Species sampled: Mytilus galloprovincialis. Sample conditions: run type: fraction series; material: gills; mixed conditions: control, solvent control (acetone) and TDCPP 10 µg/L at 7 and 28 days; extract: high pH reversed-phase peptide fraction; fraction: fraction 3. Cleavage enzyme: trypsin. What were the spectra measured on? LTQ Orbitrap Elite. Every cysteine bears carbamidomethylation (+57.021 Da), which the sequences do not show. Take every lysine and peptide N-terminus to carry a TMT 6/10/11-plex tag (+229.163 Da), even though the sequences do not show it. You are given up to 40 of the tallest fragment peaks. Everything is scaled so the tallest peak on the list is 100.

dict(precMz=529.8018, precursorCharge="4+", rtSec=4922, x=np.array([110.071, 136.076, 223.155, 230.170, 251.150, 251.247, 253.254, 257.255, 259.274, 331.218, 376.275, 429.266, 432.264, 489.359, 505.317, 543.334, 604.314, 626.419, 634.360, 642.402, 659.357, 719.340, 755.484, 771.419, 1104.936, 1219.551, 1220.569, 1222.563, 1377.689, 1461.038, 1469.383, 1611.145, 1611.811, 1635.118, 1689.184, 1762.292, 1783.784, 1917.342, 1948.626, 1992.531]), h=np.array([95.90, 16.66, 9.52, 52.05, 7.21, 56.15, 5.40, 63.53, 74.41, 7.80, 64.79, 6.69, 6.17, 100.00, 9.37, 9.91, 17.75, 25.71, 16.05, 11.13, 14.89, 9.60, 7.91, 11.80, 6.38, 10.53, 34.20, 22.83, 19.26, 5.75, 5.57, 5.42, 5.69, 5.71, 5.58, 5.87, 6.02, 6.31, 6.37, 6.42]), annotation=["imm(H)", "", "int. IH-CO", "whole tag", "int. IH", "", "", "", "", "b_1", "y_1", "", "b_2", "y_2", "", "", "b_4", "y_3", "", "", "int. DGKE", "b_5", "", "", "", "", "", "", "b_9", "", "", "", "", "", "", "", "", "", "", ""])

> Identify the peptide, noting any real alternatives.
TTGDDGKEDIHLK
Match probability: 99%
Other possibilities: nothing close

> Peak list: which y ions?
y1, y2 and y3.